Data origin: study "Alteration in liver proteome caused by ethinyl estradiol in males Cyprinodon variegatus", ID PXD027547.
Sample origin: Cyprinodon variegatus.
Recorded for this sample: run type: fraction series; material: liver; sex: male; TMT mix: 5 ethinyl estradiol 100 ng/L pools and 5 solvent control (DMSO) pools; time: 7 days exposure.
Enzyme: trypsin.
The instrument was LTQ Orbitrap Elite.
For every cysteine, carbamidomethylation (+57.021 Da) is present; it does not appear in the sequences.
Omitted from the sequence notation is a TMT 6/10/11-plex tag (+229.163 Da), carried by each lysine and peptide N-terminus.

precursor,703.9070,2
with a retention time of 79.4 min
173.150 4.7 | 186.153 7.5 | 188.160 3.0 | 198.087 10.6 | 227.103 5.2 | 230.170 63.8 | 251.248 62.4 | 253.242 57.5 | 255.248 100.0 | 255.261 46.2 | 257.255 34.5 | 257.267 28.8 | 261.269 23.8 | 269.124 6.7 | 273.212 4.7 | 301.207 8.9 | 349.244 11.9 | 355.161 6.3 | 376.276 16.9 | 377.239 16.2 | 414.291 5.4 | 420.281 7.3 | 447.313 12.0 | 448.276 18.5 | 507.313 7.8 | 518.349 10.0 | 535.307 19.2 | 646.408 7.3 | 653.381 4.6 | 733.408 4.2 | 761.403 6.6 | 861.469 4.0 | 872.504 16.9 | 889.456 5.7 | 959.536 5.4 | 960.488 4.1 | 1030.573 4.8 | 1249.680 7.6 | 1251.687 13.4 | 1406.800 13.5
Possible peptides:
1. FASPEQAAK (confidence 0.99)
Monoisotopic mass: 1405.7971 Da | Precursor error: +1.7 ppm | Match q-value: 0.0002 | Precursor neutral mass: 1405.799 Da
Labelled peaks:
ion	m/z
whole tag	230.170
a1	349.244
internal PEQ	355.161
y1	376.276
b1	377.239
a2	420.281
y2	447.313
b2	448.276
a3	507.313
y3	518.349
b3	535.307
y4	646.408
a5	733.408
b5	761.403
a6	861.469
y6	872.504
b6	889.456
y7	959.536
y8	1030.573
prec	1406.800